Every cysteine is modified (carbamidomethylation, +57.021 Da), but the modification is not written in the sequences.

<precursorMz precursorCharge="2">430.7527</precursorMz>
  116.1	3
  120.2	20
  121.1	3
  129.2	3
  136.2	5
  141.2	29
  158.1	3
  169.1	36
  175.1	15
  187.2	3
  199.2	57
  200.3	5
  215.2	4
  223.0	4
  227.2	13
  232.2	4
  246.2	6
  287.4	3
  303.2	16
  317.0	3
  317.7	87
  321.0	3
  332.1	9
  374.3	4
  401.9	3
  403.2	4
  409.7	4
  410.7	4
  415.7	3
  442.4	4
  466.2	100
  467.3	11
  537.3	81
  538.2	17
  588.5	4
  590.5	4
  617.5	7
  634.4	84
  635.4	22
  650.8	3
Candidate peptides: {"LLPAYAGR": "99%"}
Modified residues: none | Monoisotopic mass: 859.4916 Da | Precursor mass error: -0.9 ppm | Organism: Methylorubrum extorquens | Observed mass: 859.491 Da
Annotated peaks: y1 at 175.1, y2 at 232.2, y3 at 303.2, y4 at 466.2, y5 at 537.3, y6 at 634.4, y6^2 at 317.7, y7^2 at 374.3, b2 at 227.2, y1-NH3 at 158.1, y2-NH3 at 215.2, a2 at 199.2, immonium Y at 136.2, y4 M+1 at 467.3, y5 M+1 at 538.2, y6 M+1 at 635.4

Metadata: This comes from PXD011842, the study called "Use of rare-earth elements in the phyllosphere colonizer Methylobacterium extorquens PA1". Taxonomy: Methylorubrum extorquens PA1. Experimental condition: strain: PA1; material: bacterial cells; setting: in planta (Arabidopsis thaliana phyllosphere). Protease used: trypsin. Instrument: Orbitrap Fusion (fragmentation by HCD). Fragment tolerance: 0.5 m/z.